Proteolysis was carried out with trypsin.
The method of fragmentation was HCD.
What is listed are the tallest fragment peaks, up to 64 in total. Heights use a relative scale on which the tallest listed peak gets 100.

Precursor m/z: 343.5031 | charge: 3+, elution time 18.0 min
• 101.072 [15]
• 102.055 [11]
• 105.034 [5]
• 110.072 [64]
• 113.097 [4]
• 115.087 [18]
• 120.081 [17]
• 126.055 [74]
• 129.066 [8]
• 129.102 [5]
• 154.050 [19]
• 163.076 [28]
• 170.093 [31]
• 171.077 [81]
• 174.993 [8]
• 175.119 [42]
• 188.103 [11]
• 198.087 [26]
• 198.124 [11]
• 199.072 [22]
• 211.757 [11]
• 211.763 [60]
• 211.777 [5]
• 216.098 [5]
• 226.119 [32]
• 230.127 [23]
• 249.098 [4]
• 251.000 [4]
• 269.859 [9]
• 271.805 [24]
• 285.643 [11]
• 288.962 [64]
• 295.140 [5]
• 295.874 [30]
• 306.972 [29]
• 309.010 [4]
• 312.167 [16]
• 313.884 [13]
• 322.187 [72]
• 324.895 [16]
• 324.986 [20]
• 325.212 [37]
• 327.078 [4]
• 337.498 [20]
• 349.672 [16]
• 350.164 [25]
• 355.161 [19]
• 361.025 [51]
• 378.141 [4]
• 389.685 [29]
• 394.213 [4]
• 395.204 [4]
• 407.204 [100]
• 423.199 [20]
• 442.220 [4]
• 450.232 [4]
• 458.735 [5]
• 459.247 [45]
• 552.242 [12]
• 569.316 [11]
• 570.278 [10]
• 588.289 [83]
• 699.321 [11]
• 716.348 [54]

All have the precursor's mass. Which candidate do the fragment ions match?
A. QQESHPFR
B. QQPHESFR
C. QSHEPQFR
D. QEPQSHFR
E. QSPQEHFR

E

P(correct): 0.99
Annotated peaks: 101.072 (a1); 102.055 (Imm-E); 110.072 (Imm-H); 120.081 (Imm-F); 175.119 (y1); 188.103 (a2); 198.087 (b2-H2O); 198.124 (int(PQ-CO)); 199.072 (b2-NH3); 216.098 (b2); 226.119 (int(PQ)); 230.127 (y3^2+); 271.805 (y6^3+); 285.643 (y4-H2O^2+); 295.140 (b3-H2O); 322.187 (y2); 337.498 (precursor-H2O^3+); 349.672 (y5-H2O^2+); 350.164 (y5-NH3^2+); 355.161 (int(PQE)); 407.204 (y6^2+); 423.199 (b4-H2O); 442.220 (y3-NH3); 459.247 (y3); 552.242 (b5-H2O); 570.278 (y4-H2O); 588.289 (y4); 699.321 (y5-NH3); 716.348 (y5)